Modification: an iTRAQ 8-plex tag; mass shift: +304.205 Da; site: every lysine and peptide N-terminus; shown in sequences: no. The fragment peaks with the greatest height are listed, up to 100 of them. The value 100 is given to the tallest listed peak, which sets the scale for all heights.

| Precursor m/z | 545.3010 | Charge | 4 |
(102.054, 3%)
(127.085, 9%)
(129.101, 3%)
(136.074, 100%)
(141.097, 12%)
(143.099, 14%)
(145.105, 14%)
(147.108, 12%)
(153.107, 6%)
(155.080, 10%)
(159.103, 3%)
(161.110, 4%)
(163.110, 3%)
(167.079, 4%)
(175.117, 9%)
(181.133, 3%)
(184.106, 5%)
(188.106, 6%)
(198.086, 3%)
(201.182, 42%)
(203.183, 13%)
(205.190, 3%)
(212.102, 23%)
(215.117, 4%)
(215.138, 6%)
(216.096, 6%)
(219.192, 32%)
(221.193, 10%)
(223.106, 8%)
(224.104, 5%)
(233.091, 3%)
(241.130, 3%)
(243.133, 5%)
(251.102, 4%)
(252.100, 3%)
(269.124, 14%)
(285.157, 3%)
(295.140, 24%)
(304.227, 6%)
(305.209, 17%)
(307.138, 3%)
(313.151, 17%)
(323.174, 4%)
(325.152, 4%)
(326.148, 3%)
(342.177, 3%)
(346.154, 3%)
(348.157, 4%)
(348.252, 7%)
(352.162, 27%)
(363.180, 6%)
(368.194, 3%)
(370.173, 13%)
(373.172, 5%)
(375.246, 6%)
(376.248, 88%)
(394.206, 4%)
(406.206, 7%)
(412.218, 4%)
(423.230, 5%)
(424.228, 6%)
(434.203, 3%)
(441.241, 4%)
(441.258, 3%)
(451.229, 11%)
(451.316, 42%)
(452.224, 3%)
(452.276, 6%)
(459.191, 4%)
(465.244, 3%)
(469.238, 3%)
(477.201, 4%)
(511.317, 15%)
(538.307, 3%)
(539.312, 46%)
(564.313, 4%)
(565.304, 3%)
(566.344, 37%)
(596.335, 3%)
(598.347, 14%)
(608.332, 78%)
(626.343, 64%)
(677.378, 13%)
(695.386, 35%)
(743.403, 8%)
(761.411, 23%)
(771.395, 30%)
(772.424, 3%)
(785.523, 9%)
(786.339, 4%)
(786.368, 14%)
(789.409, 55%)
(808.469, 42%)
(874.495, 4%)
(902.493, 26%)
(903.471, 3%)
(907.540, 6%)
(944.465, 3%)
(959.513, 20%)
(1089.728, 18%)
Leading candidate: AYSYIGPNTVIEDK (near certain)
Mods: only the fixed ones
Theoretical neutral mass: 2177.1830 Da
Matched intensity: 68%
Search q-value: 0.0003
From protein: NDP-sugar synthase (TEU_08870, A0A097QVD8)
Protein positions: 277-290
Species: Thermococcus eurythermalis
Measured neutral mass: 2177.175 Da
Peak annotations: imm. E = 102.054, GP-CO internal = 127.085, imm. Y = 136.074, GP internal = 155.080, PN-CO internal = 184.106, NT-H2O internal = 198.086, PN internal = 212.102, IE-CO internal = 215.138, NT internal = 216.096, YS-CO internal = 223.106, YS-H2O internal = 233.091, IE internal = 243.133, YS internal = 251.102, GPN internal = 269.124, PNT-H2O internal = 295.140, tag ion = 305.209, PNT internal = 313.151, a1 = 348.252, GPNT internal = 370.173, b1 = 376.248, PNTV internal = 412.218, y1 = 451.316, a2 = 511.317, b2 = 539.312, y2 = 566.344, a3 = 598.347, b3-H2O = 608.332, b3 = 626.343, y3-H2O = 677.378, y3 = 695.386, a4 = 761.411, b4-H2O = 771.395, b4 = 789.409, y4 = 808.469, a5 = 874.495, b5 = 902.493, y5 = 907.540, b6 = 959.513

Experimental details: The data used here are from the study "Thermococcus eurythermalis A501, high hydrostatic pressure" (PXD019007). Sampled organism(s): Thermococcus eurythermalis. Sample details: strain: A501; material: cells; medium: Thermococcales rich medium; genome: CP008887-CP008888. Proteins were digested with trypsin. Acquisition was done on TripleTOF 5600.